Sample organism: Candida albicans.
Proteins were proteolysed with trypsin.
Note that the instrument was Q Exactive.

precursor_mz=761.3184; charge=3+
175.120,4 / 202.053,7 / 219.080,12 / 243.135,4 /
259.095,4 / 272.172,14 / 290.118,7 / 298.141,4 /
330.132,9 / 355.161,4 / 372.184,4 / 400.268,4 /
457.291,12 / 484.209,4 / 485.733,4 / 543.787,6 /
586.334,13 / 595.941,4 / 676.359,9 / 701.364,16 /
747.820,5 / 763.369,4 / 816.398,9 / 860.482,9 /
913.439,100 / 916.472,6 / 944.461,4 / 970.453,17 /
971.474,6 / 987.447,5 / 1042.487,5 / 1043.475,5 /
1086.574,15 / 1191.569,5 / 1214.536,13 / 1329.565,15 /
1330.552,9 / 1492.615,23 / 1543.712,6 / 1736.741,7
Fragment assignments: y1 175.120 | y2 272.172 | y3 400.268 | y4 457.291 | y5 586.334 | y6 701.364 | y7 816.398 | y8 913.439 | y9 1042.487 | y10 1214.536 | y11 1329.565 | y12 1492.615 | b2 219.080 | b3 290.118 | b4-CH4SO 355.161 | b5-CH4SO 484.209 | int EL 243.135 | int EE 259.095 | int AEE 330.132
Rank 1: AM(+15.99)AEELEYDD(+57.02)EPDDEGKPR
Probability correct: 70%
Observed mass: 2280.933 Da